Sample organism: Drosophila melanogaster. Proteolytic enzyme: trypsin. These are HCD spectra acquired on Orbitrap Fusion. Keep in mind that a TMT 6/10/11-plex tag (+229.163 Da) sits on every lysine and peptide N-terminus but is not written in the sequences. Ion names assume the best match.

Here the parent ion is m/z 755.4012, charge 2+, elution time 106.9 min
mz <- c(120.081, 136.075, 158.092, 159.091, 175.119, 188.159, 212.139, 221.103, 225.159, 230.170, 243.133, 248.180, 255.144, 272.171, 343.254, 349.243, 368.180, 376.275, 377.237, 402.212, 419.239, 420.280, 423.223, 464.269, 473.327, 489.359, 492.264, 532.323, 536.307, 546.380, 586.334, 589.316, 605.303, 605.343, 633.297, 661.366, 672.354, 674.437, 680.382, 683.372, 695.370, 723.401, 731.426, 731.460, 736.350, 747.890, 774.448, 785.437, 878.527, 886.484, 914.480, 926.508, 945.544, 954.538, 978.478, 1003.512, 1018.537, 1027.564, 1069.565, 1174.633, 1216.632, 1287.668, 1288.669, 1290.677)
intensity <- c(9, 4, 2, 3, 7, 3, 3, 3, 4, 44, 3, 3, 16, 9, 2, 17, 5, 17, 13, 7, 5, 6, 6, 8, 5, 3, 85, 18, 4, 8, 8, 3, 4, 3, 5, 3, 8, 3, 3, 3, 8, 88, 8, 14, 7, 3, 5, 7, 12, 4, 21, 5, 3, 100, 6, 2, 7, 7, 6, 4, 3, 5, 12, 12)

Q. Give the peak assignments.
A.
ion	m/z
immonium F	120.081
y1-NH3	158.092
y1	175.119
whole tag	230.170
y2-NH3	255.144
y2	272.171
a1	349.243
b1	377.237
y3-NH3	402.212
y3	419.239
a2	464.269
b2	492.264
y4	532.323
b3	589.316
y5	661.366
b4-CH4SO	672.354
p-CH4SO^2	723.401
b4	736.350
y6	774.448
b5-CH4SO	785.437
b6-CH4SO	914.480
y8-CH4SO	954.538
b6	978.478
y8	1018.537
b7-CH4SO	1027.564
y9-CH4SO	1069.565
b8-CH4SO	1174.633

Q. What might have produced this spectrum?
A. FDPM[Oxidation]IEIFPR (confident, 99%)

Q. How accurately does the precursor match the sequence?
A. The m/z calculates to 755.4023, so the error is -1.4 ppm.

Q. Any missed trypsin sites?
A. None.

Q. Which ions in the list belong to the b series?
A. b1, b2, b3, b4 and b6.

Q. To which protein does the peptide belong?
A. Innexin inx3 (Inx3, Q9VAS7), residues 231 to 240.